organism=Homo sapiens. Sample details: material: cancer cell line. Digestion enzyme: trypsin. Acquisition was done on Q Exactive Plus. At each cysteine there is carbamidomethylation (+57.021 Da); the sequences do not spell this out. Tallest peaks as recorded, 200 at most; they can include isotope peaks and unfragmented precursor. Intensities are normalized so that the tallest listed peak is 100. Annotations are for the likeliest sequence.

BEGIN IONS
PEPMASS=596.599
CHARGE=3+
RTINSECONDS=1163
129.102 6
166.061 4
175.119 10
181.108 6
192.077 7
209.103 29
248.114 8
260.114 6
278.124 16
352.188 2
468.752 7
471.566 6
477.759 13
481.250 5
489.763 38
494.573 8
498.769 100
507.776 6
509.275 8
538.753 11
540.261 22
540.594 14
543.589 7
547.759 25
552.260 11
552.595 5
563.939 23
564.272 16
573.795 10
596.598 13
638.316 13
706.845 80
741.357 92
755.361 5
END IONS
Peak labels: [(175.119, "y1 +R"), (352.188, "y7(2+)"), (509.275, "y10(2+) +ASR"), (573.795, "y11(2+) +E"), (638.316, "y12(2+) +E"), (706.845, "y13(2+) +H"), (471.566, "y13(3+)"), (209.103, "b2 +AH"), (741.357, "y14-H3PO4(2+)"), (278.124, "b3-H3PO4"), (181.108, "a2"), (563.939, "precursor-H3PO4(3+)"), (596.598, "precursor(3+)"), (564.272, "precursor-H3PO4(3+) isotope")]
Rank 1: AHS(ph)HEEASRPAATSTR (strong)
Elemental formula: C68H111N26O29P
Intensity explained: 51%
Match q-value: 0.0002
Protein: Signal-induced proliferation-associated protein 1 (SIPA1, Q96FS4)
Protein positions: 72-87
Taxon: Homo sapiens
Observed mass: 1786.775 Da